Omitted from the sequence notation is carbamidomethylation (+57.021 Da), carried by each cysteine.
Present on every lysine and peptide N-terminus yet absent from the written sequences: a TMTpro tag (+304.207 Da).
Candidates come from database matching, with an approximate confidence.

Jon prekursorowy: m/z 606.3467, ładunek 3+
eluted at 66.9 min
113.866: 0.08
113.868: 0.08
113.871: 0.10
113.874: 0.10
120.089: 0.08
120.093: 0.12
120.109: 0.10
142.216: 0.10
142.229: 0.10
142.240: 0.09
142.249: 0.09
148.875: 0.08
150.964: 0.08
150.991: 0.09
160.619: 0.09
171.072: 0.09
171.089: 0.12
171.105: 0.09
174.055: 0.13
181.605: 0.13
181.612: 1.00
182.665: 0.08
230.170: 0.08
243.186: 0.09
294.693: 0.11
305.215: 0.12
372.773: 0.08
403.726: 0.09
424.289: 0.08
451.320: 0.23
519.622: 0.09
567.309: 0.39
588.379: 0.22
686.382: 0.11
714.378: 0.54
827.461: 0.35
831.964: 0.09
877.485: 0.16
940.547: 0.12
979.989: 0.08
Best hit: FDFLLAW[Dioxidation]HK (probable)
Theoretical neutral mass: 1816.0169 Da | Protein: Ribonuclease P protein subunit p40 (RPP40, O75818) | Organism: Homo sapiens | Precursor neutral mass: 1816.018 Da
Matched peaks: y_2++ 294.693 | cleaved tag 305.215 | y_3++ 403.726 | a_1 424.289 | y_1 451.320 | b_2 567.309 | y_2 588.379 | a_3 686.382 | b_3 714.378 | b_4 827.461 | y_4 877.485 | b_5 940.547

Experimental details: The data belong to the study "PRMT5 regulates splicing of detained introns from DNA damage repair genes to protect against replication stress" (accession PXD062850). The sample was sourced from Homo sapiens. Conditions of this sample: material: Merkel cell carcinoma cells. Enzyme: trypsin. Peptides were fragmented with HCD and the spectra were recorded on Orbitrap Eclipse.